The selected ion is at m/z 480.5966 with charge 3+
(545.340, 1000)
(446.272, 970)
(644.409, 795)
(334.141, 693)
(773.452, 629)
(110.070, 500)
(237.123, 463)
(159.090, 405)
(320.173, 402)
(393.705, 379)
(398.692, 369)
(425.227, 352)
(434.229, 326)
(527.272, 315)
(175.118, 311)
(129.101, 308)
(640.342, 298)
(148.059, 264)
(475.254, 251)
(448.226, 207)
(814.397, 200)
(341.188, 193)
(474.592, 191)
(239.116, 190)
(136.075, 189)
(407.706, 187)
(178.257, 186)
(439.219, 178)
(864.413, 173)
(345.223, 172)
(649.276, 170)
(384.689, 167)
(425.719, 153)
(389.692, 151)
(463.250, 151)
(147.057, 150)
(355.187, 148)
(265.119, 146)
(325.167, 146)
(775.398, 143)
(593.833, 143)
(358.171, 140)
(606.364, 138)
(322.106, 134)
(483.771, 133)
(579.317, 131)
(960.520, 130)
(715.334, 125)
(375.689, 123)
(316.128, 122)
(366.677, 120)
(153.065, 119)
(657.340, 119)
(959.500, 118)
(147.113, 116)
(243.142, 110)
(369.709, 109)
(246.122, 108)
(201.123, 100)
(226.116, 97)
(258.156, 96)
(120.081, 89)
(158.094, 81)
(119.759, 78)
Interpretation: HTNKWEVVTGIR (confidence 0.99)
Modified residues: none; Formula: C64H102N20O18; Error: -0.1 ppm; Share of listed intensity explained: 42%; Backbone bonds with an ion: 7 of 11; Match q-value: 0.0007; Measured neutral mass: 1438.768 Da
Peak assignments:
imm H: 110.070
y1-NH3: 158.094
imm W: 159.090
y1: 175.118
VT internal: 201.123
b2: 239.116
WE internal: 316.128
a3: 325.167
y3: 345.223
b6-H2O^2: 389.692
b6^2: 398.692
b7-H2O^2: 439.219
y4: 446.272
b7^2: 448.226
prec-H2O^3: 474.592
y5: 545.340
y6: 644.409
y7: 773.452

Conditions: Recorded for this sample: organism: Saccharomyces cerevisiae. The sample was digested using trypsin. Method used for fragmentation: HCD.